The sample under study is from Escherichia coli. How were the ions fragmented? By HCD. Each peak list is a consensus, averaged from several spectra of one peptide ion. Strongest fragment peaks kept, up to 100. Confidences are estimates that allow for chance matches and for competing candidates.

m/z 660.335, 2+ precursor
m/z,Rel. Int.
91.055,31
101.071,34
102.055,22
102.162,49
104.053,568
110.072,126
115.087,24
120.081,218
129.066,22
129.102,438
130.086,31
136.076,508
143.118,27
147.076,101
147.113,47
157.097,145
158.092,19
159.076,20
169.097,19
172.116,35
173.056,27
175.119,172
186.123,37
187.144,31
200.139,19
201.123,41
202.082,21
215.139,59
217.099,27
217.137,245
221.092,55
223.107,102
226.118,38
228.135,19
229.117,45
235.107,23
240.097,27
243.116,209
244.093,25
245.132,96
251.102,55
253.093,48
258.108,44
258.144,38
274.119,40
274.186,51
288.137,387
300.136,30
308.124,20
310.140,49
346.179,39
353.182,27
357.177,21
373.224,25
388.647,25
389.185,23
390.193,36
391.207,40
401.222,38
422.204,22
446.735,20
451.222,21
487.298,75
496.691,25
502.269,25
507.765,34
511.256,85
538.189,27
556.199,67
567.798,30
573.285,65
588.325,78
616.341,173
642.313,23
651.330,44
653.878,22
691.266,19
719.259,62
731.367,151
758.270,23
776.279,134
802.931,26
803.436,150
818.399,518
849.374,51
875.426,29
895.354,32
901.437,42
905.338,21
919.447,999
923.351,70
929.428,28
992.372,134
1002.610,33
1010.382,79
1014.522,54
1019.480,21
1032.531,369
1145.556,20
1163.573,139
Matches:
1. GVMLTSDENVVR	near certain, 99%
Modified residues: none | Chemical formula: C54H94N16O20S | Monoisotopic mass: 1318.6551 Da | Explained intensity: 57% | Taxon: Escherichia coli | Order taken from the database: G1-V2, N9-V10
Peak identities: 102.055: E immonium; 104.053: M immonium; 129.102: a(2); 157.097: b(2); 158.092: y(1)-NH3; 175.119: y(1); 187.144: internal LT-CO; 215.139: internal LT; 217.137: internal ML-CO; 244.093: internal EN; 245.132: internal ML; 274.186: y(2); 288.137: b(3); 346.179: internal MLT; 373.224: a(4); 401.222: b(4); 451.222: y(8)-H2O++; 487.298: y(4); 502.269: b(5); 507.765: y(9)-H2O++; 573.285: y(10)-H2O++; 616.341: y(5); 651.330: precursor-H2O++; 731.367: y(6); 818.399: y(7); 901.437: y(8)-H2O; 919.447: y(8); 1014.522: y(9)-H2O; 1032.531: y(9); 1145.556: b(11); 1163.573: y(10)